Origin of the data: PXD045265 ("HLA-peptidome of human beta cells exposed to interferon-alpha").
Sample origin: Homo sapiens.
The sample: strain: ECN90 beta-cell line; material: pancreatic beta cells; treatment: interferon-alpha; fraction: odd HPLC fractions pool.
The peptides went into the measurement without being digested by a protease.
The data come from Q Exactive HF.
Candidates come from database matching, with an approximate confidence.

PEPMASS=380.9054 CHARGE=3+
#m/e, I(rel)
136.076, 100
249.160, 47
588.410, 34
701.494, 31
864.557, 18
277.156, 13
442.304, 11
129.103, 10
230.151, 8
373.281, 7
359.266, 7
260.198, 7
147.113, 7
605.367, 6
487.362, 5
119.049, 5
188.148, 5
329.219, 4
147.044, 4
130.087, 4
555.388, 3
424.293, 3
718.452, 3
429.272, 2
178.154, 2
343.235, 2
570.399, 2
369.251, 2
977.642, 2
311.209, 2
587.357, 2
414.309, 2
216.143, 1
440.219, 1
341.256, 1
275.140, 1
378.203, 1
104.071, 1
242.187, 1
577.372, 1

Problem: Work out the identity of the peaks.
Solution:
147.113  y1
260.198  y2
359.266  y3
487.362  y4
588.410  y5
701.494  y6
864.557  y7
977.642  y8
277.156  b2
440.219  b3
129.103  y1-H2O
130.087  y1-NH3
242.187  y2-H2O
341.256  y3-H2O
570.399  y5-H2O
249.160  a2
230.151  TK internal
311.209  TKV-H2O internal
329.219  TKV internal
343.235  ITK internal
378.203  YIT internal
442.304  ITKV internal
136.076  immonium Y

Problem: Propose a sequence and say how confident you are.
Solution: YLYITKVLK [0.99]